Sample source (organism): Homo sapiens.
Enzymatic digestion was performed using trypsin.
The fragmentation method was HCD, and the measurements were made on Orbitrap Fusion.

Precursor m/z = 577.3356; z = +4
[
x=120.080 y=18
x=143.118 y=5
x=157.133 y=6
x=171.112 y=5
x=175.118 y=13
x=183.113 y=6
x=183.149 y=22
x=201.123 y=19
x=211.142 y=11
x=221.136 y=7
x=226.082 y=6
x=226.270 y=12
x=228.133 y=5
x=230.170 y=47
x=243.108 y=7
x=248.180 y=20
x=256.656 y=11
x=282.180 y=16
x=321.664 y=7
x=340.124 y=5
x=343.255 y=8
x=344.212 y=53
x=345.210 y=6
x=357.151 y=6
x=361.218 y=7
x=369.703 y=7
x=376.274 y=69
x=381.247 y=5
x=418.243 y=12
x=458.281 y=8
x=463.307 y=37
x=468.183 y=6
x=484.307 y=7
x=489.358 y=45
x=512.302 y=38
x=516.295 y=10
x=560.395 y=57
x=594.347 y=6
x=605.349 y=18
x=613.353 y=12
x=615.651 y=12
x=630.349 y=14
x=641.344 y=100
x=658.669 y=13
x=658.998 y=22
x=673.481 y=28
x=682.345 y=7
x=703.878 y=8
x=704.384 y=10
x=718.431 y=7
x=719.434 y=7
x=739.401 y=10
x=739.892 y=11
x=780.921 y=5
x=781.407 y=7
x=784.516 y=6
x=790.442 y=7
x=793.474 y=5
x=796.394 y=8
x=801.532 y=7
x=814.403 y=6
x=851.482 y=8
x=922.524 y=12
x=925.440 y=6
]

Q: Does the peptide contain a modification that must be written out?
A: Yes. Present: a TMT 6/10/11-plex tag on the N-terminus and a TMT 6/10/11-plex tag on K17.

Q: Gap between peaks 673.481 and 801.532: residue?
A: The difference is 128.051, which corresponds to glutamine (Q), residue mass 128.059.

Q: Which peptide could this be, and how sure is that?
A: (+229.16)-NPAEPIAVQNNQQLALK(+229.16)
Estimated confidence: 99%

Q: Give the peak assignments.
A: int(AV-CO) (143.118) | int(AV) (171.112) | int(PI-CO) (183.149) | int(PI) (211.142) | int(VQ) (228.133) | tag ion (230.170) | int(QN) (243.108) | int(PIA) (282.180) | b1 (344.212) | int(QNN) (357.151) | y1 (376.274) | int(PIAV) (381.247) | a3 (484.307) | y2 (489.358) | b3 (512.302) | y3 (560.395) | a4 (613.353) | b4 (641.344) | y4 (673.481) | y5-NH3 (784.516) | y5 (801.532) | b6 (851.482) | b7 (922.524)

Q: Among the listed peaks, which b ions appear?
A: b1, b3, b4, b6 and b7.